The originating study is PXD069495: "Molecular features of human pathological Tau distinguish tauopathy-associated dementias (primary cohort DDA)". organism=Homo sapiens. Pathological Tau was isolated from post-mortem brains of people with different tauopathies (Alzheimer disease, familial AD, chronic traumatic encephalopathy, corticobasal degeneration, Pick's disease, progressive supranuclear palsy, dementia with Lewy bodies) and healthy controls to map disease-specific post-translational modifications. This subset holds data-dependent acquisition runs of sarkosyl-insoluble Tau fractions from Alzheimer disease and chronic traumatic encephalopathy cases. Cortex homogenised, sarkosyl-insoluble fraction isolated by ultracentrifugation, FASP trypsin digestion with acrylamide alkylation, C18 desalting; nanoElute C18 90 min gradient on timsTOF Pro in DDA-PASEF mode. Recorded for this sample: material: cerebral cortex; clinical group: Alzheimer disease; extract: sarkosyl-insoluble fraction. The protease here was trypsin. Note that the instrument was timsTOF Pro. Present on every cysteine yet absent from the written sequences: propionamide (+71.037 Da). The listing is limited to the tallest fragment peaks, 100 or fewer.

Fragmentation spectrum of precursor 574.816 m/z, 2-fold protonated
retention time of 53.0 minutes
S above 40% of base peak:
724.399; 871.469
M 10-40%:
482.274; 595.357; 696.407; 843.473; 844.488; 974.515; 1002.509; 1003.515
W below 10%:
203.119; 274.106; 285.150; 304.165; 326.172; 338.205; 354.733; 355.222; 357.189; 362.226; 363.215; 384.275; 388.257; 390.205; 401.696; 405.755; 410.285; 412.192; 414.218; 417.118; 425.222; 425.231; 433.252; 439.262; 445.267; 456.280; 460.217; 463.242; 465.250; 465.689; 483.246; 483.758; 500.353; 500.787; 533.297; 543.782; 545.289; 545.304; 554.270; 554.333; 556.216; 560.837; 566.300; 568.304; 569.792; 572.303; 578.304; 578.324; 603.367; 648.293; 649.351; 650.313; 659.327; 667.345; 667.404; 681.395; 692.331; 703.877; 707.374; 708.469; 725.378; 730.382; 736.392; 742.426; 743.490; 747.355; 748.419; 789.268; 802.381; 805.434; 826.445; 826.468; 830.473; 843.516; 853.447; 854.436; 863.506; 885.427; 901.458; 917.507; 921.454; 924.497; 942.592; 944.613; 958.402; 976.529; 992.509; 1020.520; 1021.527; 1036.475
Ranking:
- RPLDIEFMK (50%)
- RPLDLEFMK (50%)
The I/L forms fit the peaks equally well.
Measured neutral mass: 1147.617 Da
Fragment ions for the leading candidate:
m/z 326.172: internal PLD
m/z 390.205: internal IEF
m/z 425.222: y3
m/z 465.250: b4-NH3
m/z 482.274: b4
m/z 554.270: y4
m/z 566.300: prec-NH3++
m/z 578.324: b5-NH3
m/z 595.357: b5
m/z 667.345: y5
m/z 696.407: a6
m/z 707.374: b6-NH3
m/z 724.399: b6
m/z 843.473: a7
m/z 854.436: b7-NH3
m/z 871.469: b7
m/z 974.515: a8
m/z 992.509: y8
m/z 1002.509: b8
m/z 1003.515: b8 M+1